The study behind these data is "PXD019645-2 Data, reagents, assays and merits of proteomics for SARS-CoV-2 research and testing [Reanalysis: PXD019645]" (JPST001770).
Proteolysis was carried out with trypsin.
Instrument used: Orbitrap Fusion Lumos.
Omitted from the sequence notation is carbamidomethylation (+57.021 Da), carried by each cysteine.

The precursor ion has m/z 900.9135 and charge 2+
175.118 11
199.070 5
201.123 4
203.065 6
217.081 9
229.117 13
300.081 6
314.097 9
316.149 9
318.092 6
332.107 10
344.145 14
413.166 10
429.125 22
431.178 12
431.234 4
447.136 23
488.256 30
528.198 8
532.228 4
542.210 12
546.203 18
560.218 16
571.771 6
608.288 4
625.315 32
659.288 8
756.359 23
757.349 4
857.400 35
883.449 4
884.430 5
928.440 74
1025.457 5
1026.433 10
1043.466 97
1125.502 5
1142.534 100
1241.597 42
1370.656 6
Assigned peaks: y(1) = 175.12; y(4) = 431.23; y(5) = 488.26; y(6) = 625.32; y(7) = 756.36; y(8) = 857.40; y(9) = 928.44; y(10) = 1043.47; y(11) = 1142.53; y(11)^2+ = 571.77; y(12) = 1241.60; y(13) = 1370.66; b(2) = 229.12; b(3) = 344.15; b(4) = 431.18; b(5) = 560.22; b(6) = 659.29; y(6)-NH3 = 608.29; y(10)-H2O = 1025.46; y(10)-NH3 = 1026.43; y(11)-NH3 = 1125.50; b(4)-H2O = 413.17; b(5)-H2O = 542.21; a(2) = 201.12; a(3) = 316.15; a(5) = 532.23; internal SE-H2O = 199.07; internal DS = 203.07; internal SE = 217.08; internal DDS-H2O = 300.08; internal DSE-H2O = 314.10; internal DDS = 318.09; internal DSE = 332.11; internal DDSE = 447.14
Suggested sequence: IDDSEVVDATMHGNAAR [very high]
Molecular formula: C72H117N23O29S; Monoisotopic mass: 1799.8108 Da; Mass error: +0.9 ppm; Bond coverage: 13 of 16; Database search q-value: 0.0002; Order taken from the database: I1-D2, N14-A16